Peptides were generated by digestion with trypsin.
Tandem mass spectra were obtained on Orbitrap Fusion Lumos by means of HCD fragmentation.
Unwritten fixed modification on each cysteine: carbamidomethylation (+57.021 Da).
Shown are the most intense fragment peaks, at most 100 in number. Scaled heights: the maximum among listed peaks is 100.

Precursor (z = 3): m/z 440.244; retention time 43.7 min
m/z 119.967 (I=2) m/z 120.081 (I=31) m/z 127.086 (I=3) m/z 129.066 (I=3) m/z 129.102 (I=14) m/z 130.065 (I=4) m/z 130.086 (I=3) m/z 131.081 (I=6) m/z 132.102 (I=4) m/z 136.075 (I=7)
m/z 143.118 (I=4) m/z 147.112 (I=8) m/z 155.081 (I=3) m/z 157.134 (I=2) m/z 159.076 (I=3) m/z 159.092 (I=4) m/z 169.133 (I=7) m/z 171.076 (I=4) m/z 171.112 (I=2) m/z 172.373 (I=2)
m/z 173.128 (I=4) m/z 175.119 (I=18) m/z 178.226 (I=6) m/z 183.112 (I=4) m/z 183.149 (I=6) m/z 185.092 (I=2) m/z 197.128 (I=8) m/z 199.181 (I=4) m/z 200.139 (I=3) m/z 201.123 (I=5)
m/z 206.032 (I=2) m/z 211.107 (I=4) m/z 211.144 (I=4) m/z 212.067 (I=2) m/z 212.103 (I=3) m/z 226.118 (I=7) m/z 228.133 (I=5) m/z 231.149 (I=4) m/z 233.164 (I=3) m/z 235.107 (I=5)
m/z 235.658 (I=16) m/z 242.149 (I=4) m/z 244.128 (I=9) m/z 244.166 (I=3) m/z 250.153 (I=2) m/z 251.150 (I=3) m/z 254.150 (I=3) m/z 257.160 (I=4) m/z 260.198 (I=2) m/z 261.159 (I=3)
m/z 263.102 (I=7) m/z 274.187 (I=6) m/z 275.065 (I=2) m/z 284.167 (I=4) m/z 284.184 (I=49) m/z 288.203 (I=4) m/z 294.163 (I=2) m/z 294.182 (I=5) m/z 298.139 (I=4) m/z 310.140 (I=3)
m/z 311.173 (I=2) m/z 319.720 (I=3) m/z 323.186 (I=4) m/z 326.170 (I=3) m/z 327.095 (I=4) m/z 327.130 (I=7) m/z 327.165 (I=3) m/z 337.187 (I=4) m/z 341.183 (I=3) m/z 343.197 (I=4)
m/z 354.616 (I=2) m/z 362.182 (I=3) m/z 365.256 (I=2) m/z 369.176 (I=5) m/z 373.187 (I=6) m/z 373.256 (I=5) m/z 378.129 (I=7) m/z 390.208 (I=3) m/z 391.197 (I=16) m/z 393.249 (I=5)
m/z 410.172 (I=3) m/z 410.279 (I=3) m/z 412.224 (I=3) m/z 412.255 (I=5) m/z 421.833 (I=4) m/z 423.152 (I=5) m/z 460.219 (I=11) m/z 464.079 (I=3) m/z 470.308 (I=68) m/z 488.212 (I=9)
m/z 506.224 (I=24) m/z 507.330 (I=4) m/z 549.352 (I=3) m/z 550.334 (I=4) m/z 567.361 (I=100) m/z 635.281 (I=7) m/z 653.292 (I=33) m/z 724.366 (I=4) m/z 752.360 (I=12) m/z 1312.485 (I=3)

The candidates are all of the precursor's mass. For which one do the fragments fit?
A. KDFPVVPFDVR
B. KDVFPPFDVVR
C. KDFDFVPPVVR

KDFDFVPPVVR, option C.

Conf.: firm
Assignments:
* 120.081 = F immonium
* 169.133 = internal VP-28
* 175.119 = y1
* 197.128 = internal VP
* 226.118 = b2-18
* 235.107 = internal DF-28
* 235.658 = y4(2+)
* 244.128 = b2
* 257.160 = y2-17
* 263.102 = internal DF
* 274.187 = y2
* 284.184 = y5(2+)
* 294.182 = internal VPP
* 373.187 = b3-18
* 373.256 = y3
* 378.129 = internal DFD
* 391.197 = b3
* 393.249 = internal VPPV
* 410.172 = internal FDF
* 470.308 = y4
* 488.212 = b4-18
* 506.224 = b4
* 550.334 = y5-17
* 567.361 = y5
* 635.281 = b5-18
* 653.292 = b5
* 724.366 = a6
* 752.360 = b6